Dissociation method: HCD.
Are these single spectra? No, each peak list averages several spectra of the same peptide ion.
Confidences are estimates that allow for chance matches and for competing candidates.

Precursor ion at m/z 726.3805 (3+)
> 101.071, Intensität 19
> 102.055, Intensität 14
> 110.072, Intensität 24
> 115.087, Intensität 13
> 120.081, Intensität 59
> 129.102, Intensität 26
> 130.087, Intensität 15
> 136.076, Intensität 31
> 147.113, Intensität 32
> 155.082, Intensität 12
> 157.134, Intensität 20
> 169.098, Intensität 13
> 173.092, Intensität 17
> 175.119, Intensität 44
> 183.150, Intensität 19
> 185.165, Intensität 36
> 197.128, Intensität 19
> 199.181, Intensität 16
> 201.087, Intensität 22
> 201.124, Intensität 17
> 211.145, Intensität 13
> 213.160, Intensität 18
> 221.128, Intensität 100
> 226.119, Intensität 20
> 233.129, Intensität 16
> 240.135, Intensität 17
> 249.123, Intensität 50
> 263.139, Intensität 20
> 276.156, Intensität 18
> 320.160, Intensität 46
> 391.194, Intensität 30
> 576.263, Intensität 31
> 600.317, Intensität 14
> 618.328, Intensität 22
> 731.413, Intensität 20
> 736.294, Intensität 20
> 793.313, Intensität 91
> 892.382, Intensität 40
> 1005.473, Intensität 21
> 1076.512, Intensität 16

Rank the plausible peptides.
TFAAVGALIGSLALVGC(+57.02)GQDEK
ID confidence: 99%

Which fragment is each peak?
* 101.071 = Q immonium
* 102.055 = E immonium
* 120.081 = F immonium
* 129.102 = y1-H2O
* 130.087 = y1-NH3
* 147.113 = y1
* 185.165 = int. LV-CO
* 201.124 = int. SL
* 213.160 = int. LV
* 221.128 = a2
* 249.123 = b2
* 276.156 = y2
* 320.160 = b3
* 391.194 = b4
* 576.263 = y5
* 600.317 = b7-H2O
* 618.328 = b7
* 731.413 = b8
* 736.294 = y6
* 793.313 = y7
* 892.382 = y8
* 1005.473 = y9
* 1076.512 = y10

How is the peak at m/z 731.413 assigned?
You are looking at b8 at m/z 731.413, which corresponds to the first 8 residues (TFAAVGAL), charge 1+.